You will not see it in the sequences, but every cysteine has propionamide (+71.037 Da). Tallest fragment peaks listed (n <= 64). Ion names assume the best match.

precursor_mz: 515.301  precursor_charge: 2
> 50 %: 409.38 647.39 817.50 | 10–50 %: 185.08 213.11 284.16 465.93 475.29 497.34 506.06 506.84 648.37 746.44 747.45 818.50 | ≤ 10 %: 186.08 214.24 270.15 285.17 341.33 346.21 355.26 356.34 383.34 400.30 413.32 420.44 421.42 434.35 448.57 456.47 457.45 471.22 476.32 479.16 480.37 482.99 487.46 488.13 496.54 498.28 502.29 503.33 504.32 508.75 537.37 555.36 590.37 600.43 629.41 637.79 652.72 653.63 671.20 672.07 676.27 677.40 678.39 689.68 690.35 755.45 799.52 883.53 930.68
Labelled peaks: 346.21 = y3 | 475.29 = y4 | 590.37 = y5 | 647.39 = y6 | 746.44 = y7 | 817.50 = y8 | 409.38 = y8²⁺ | 465.93 = y9²⁺ | 213.11 = b2 | 284.16 = b3 | 383.34 = b4 | 555.36 = b6 | 755.45 = b8 | 883.53 = b9 | 629.41 = y6-H2O | 799.52 = y8-H2O | 537.37 = b6-H2O | 185.08 = a2 | 355.26 = a4 | 506.06 = p-H2O²⁺ | 476.32 = y4+i | 648.37 = y6+i | 747.45 = y7+i | 818.50 = y8+i
Interpretation: VLAVGDEAKK, secure, 99%
Mods: none
Molecular formula: C45H80N12O15
Calculated monoisotopic mass: 1028.5866 Da
Explained intensity: 77%
Cleavages seen: 9 of 9
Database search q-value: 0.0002
Observed mass: 1028.587 Da
Stretches of unproven order: none

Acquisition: Sample details: run type: fraction series; organism: Methanosaeta and Candidatus Velamenicoccus archaeovorus (enrichment culture); material: cells; medium: methanogenic medium with limonene as carbon source; extract: 10 000 S pellet (10kS cells); fraction: gel slice 02. Cleaved with trypsin. Precursors were fragmented using CID; instrument: LTQ Orbitrap Velos. Fragment m/z values are accurate only to about 0.5.